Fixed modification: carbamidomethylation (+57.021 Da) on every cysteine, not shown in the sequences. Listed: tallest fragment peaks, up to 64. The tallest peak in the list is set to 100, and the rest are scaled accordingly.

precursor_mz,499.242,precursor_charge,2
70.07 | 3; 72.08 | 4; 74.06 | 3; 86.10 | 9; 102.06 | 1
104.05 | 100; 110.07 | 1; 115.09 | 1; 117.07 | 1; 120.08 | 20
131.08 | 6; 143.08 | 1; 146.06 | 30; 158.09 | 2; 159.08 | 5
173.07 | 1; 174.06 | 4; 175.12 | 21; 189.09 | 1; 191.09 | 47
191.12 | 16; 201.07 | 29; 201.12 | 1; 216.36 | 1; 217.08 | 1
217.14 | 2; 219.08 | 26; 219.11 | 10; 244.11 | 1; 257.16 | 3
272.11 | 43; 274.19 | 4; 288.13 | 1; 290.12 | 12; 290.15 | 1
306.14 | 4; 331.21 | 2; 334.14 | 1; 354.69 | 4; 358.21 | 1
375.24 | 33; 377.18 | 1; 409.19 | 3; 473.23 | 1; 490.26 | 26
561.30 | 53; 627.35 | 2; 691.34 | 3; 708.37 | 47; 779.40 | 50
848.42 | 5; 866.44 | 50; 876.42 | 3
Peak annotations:
72.08 Imm-V
74.06 Imm-T
104.05 Imm-M
120.08 Imm-F
131.08 SA-28 internal
158.09 y1-17
159.08 SA internal
175.12 y1
189.09 DT-28 internal
191.09 a2
191.12 AF-28 internal
201.07 b2-18
201.12 TV internal
217.08 DT internal
219.08 b2
219.11 AF internal
257.16 y2-17
272.11 b3-18
274.19 y2
288.13 SAF-18 internal
290.12 b3
290.15 AFA internal
306.14 SAF internal
334.14 FAD internal
354.69 y6(2+)
358.21 y3-17
375.24 y3
377.18 SAFA internal
473.23 y4-17
490.26 y4
561.30 y5
691.34 y6-17
708.37 y6
779.40 y7
848.42 y8-18
866.44 y8
Candidate peptides:
* MSAFADTVR [0.99]
PTMs: none
Molecular formula: C42H68N12O14S
Monoisotopic mass: 996.4699 Da
Intensity explained: 90%
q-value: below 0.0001
Protein: Glucose-6-phosphate isomerase (pgi, Q0RUK4)
Observed mass: 996.469 Da

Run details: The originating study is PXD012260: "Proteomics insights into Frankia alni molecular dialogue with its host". Sample from Frankia alni ACN14a. Conditions of this sample: strain: ACN14a. The proteins were cleaved with trypsin. The mass spectrometer used for acquisition was Q Exactive.